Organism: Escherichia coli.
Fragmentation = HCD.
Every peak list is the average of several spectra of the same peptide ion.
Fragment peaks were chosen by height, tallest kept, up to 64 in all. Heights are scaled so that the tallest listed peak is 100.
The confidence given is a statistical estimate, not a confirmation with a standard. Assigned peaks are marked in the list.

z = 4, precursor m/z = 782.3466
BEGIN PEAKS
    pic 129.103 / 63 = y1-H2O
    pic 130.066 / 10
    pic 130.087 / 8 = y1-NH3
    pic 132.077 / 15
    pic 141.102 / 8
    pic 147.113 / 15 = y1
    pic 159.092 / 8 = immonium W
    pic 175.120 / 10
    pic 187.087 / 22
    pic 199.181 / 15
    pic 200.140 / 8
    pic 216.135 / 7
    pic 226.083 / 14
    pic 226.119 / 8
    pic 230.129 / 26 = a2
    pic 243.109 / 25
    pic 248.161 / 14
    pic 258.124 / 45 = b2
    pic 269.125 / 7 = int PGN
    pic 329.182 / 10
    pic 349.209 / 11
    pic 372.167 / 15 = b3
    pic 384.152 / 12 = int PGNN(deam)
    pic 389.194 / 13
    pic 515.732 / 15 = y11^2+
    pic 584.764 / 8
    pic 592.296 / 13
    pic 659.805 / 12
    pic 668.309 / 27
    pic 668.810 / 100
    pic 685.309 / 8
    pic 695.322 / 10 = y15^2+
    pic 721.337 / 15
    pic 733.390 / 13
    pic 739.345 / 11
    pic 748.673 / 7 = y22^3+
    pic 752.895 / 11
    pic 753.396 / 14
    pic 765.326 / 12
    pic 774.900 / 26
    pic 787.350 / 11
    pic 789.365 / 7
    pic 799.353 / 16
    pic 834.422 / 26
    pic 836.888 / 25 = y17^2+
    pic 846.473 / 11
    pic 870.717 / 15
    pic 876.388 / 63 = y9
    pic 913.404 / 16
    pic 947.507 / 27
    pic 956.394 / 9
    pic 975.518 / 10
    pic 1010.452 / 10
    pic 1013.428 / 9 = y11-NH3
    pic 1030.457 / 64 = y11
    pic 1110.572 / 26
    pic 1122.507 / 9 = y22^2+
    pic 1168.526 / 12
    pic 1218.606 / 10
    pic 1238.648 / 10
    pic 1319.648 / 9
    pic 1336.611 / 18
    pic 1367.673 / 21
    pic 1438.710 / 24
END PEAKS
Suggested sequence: AWNQPGNN(deam)GQDRDPWGSSKPGGNSEGNGNK
How sure: favoured
Other contenders: AWNQPGN(deam)NGQDRDPWGSSKPGGNSEGNGNK (outside chance)
Same sequence; the site is what is uncertain.
Species: Escherichia coli